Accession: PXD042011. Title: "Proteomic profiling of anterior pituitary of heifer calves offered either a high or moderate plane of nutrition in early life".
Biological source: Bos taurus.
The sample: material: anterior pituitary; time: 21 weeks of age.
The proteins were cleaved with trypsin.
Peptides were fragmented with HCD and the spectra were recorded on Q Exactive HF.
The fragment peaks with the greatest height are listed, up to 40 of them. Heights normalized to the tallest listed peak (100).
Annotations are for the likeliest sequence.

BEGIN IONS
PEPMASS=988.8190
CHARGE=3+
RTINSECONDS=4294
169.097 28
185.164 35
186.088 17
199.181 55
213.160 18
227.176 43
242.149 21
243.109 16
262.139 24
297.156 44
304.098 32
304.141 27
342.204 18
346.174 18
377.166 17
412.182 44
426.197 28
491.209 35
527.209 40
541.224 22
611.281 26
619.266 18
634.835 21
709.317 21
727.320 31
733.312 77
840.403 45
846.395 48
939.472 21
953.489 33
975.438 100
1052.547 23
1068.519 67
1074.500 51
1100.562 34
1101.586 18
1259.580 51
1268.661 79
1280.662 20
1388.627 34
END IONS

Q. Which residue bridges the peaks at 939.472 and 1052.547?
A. They sit 113.075 apart, and that matches leucine or isoleucine (L/I) (residue mass 113.084).

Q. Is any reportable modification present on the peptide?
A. Modifications to report: none.

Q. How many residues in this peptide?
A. It contains 27 residues.

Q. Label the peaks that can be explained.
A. 975.44 (y8), 733.31 (y6), 199.18 (int. IL-CO), 1259.58 (y11), 1074.50 (y9), 846.40 (y7), 297.16 (int. PAQ), 412.18 (int. PAEN), 227.18 (int. IL), 527.21 (int. PAEND), 491.21 (y4), 185.16 (a2), 1388.63 (y12), 426.20 (int. PAQE), 169.10 (int. PA), 611.28 (int. PAQEGQ), 262.14 (y2), 1052.55 (b10), 939.47 (b9), 1280.66 (b12), 342.20 (int. LLD), 213.16 (b2), 619.27 (y5), 377.17 (y3), 186.09 (int. GQ), 243.11 (int. NQ)

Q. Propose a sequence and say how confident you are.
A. LVPAENDSILLDPAQEGQVELNQNDDK (prob. 99%)